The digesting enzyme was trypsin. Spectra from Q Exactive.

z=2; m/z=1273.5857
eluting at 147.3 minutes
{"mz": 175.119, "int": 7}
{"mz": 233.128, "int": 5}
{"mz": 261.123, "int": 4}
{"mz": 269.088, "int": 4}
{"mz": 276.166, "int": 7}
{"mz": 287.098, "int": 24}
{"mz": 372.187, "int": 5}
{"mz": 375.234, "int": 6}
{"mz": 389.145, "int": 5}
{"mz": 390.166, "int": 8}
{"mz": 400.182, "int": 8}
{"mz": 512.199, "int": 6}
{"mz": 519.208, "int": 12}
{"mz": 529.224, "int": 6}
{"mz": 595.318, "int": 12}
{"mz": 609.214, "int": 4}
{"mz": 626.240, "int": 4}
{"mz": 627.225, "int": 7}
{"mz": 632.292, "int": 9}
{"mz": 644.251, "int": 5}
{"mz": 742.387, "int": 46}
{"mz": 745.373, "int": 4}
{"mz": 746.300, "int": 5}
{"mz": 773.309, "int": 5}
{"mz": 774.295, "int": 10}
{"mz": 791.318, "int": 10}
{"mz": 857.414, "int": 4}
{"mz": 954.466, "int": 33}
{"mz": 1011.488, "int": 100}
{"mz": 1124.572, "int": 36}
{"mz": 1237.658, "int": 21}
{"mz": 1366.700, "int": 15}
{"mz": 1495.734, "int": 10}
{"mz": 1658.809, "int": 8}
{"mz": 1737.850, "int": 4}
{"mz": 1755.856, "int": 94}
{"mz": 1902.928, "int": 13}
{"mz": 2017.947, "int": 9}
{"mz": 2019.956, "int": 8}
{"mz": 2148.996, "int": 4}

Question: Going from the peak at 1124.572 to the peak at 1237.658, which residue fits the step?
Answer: The observed gap, 113.086, agrees with the residue mass of leucine or isoleucine (L/I), 113.084.

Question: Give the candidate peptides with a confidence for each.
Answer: DGNLEDFPYEELLGPDFGYVTR
Assignment confidence: near certain

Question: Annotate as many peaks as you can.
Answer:
| m/z | ion |
|---|---|
| 175.119 | y1 |
| 233.128 | internal PY-CO |
| 261.123 | internal PY |
| 269.088 | b3-H2O |
| 276.166 | y2 |
| 287.098 | b3 |
| 372.187 | a4 |
| 375.234 | y3 |
| 390.166 | internal PYE |
| 400.182 | b4 |
| 512.199 | b5-NH3 |
| 519.208 | internal PYEE |
| 529.224 | b5 |
| 595.318 | y5 |
| 626.240 | b6-H2O |
| 627.225 | b6-NH3 |
| 632.292 | internal PYEEL |
| 644.251 | b6 |
| 742.387 | y6 |
| 745.373 | internal PYEELL |
| 773.309 | b7-H2O |
| 774.295 | b7-NH3 |
| 791.318 | b7 |
| 857.414 | y7 |
| 954.466 | y8 |
| 1011.488 | y9 |
| 1124.572 | y10 |
| 1237.658 | y11 |
| 1366.700 | y12 |
| 1495.734 | y13 |
| 1658.809 | y14 |
| 1737.850 | y15-H2O |
| 1755.856 | y15 |
| 1902.928 | y16 |
| 2017.947 | y17 |

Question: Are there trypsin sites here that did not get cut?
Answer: Zero.

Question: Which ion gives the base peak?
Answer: m/z 1011.488 represents y9, namely the last 9 residues (GPDFGYVTR), charge 1+.